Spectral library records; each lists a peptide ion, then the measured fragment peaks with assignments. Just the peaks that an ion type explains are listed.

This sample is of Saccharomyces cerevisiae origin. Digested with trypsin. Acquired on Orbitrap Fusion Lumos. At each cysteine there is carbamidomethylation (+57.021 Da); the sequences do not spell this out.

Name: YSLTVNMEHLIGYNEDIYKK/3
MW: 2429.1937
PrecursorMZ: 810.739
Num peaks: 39
173.128 306 internal SL-CO
187.144 103 internal LT-CO
201.123 171 internal SL
215.139 158 internal LT
223.108 871 a2
233.092 283 b2-H2O
250.118 241 internal YN-CO
251.103 622 b2
251.150 108 internal HL
275.208 283 y2
278.113 112 internal YN
284.160 191 internal SLT-H2O
292.166 307 internal YK
302.171 105 internal SLT
315.166 157 internal TVN
346.176 324 b3-H2O
380.193 118 internal EHL
438.271 379 y3
447.224 223 b4-H2O
512.193 129 internal NMEH
551.355 250 y4
746.894 103 y12++
747.395 137 y12++ iso1
795.425 115 y6
876.935 97 y14++
909.467 203 y7
933.956 355 y15++
983.491 411 y16++
1025.507 217 y17-NH3++
1034.014 596 y17++
1034.515 837 y17++ iso1
1072.531 140 y8
1090.556 438 y18++
1129.551 999 y9
1134.071 412 y19++
1242.636 768 y10
1355.719 407 y11
1492.777 310 y12
1621.820 118 y13
Probability correct: 0.99